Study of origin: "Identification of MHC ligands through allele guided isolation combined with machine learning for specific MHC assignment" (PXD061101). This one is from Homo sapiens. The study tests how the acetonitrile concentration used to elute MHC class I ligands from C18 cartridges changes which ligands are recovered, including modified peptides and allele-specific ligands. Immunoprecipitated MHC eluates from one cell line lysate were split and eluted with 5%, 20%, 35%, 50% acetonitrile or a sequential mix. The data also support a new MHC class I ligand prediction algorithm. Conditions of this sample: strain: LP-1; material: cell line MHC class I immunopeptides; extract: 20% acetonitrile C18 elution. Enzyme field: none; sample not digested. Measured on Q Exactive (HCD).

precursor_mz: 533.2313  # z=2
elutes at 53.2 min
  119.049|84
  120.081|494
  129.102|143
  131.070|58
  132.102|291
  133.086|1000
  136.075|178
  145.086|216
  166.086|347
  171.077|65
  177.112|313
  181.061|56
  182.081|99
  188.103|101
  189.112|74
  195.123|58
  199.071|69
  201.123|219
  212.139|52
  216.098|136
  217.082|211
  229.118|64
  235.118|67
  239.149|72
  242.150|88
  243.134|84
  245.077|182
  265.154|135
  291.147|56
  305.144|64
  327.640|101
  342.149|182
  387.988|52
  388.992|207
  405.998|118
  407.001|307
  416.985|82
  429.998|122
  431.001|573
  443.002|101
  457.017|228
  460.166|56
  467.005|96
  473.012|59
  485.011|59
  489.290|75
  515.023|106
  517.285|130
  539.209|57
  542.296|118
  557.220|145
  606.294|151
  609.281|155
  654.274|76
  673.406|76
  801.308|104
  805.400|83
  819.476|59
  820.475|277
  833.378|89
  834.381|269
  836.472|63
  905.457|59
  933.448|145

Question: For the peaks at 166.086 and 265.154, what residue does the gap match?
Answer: It works out to 99.068, which fits valine (V) (residue mass 99.068).

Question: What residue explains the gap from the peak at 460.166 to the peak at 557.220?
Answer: Spacing 97.054 -> proline (P), residue mass 97.053.

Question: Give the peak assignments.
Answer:
ion	m/z
y1	166.086
y2	265.154
y5	606.294
b2	216.098
b4	460.166
b5	557.220
b6	654.274
b7	801.308
y5-64	542.296
b2-17	199.071
b5-18	539.209
a2	188.103
F immonium	120.081

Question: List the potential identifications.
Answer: NTDEPPM(+15.99)VF - high

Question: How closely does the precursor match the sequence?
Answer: theoretical_mz=533.2315; error=-0.4 ppm.

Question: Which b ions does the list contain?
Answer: b2, b4, b5, b6 and b7.

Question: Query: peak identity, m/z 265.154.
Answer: Peak m/z 265.154 -> y2: the last 2 residues (VF), charge 1+.